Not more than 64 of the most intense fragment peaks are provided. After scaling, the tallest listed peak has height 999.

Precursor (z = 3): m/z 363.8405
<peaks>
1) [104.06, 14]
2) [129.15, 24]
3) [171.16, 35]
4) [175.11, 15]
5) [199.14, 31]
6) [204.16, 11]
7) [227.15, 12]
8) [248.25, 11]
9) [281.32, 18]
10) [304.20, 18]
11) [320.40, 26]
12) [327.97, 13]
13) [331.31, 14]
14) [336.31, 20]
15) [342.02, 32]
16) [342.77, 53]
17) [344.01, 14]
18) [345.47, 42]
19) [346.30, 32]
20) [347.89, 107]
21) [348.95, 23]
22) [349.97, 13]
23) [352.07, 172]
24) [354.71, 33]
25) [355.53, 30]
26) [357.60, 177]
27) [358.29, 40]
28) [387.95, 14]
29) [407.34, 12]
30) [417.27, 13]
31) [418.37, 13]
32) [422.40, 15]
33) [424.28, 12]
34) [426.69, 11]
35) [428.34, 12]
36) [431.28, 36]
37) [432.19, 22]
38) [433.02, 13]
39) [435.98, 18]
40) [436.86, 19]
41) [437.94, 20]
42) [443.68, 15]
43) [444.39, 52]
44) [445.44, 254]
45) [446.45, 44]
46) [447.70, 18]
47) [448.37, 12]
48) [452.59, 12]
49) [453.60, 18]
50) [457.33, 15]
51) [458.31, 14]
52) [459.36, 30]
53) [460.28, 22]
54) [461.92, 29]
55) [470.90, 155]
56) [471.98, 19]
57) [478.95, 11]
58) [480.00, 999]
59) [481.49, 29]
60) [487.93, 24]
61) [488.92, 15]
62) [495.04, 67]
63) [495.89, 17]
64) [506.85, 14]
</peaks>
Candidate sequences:
  MPEHSTLM(ox)K | high
Molecular formula: C45H76N12O15S2 | Calculated monoisotopic mass: 1088.4995 Da | Mass error: +0.2 ppm | Share of listed intensity explained: 39% | Backbone bonds with an ion: 2 of 8 | Observed mass: 1088.500 Da | Order not fixed by the main ion series: E3-K9
Ion assignments:
480.00 → y8++
470.90 → y8-H2O++
431.28 → y7++
129.15 → y1-H2O

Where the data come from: Sample details: run type: standard; material: synthetic tryptic peptide pool. These are CID spectra acquired on Orbitrap Fusion ETD. Fragment masses are of low resolution, good to about 0.5 m/z. Source: synthetic peptides.